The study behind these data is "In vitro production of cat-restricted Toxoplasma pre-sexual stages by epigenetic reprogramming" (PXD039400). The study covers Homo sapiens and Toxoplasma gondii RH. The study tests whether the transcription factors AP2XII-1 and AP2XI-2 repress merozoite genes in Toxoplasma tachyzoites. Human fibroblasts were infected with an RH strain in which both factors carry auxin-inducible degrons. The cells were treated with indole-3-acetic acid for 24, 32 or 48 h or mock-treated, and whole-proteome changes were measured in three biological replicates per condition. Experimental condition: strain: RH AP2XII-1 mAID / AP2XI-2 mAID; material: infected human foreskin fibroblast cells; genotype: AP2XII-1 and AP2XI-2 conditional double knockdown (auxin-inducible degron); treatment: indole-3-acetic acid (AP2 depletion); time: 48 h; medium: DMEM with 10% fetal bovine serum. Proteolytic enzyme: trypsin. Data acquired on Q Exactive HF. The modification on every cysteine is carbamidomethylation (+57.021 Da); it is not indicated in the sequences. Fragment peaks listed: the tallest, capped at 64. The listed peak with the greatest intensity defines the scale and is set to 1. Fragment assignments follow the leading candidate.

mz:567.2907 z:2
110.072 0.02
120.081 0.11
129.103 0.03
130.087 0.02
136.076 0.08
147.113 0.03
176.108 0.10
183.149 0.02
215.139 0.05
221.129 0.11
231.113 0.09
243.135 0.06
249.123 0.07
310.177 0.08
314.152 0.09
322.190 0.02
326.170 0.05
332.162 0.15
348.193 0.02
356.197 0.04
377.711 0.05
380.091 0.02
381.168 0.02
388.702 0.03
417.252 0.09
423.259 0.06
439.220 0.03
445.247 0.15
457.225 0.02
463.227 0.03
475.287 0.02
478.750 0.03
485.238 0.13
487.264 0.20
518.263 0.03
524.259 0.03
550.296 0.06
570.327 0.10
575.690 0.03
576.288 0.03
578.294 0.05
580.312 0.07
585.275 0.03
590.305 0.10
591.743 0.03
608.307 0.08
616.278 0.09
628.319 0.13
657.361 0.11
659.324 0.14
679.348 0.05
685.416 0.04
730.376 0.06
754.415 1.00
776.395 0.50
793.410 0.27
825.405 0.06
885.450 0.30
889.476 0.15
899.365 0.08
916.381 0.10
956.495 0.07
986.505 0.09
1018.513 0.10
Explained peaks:
ion	m/z
y1 +K	147.113
y2 +Y	310.177
y3 +L	423.259
y4 +F	570.327
y5 +S	657.361
y6 +P	754.415
y6^2	377.711
y7 +M	885.450
y8 +T	986.505
b2 +FT	249.123
y1-H2O	129.103
y1-NH3	130.087
y8-NH3^2	485.238
b2-H2O	231.113
a2	221.129
internal PSF-H2O	314.152
internal PSF	332.162
internal SFL	348.193
internal PSFL	445.247
internal PSFLY	608.307
F immonium	120.081
Y immonium	136.076
Match: FTMPSFLYK
Reliability: 99%
Mods: none; Molecular formula: C56H80N10O13S; Precursor mass error: +3.7 ppm; Matched intensity: 49%; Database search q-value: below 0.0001; Protein match: Uncharacterized protein (TGRH88_054990, A0A7J6JXZ4); Position in protein: 52-60; Taxon: Toxoplasma gondii; Observed mass: 1132.567 Da; Stretches of unproven order: none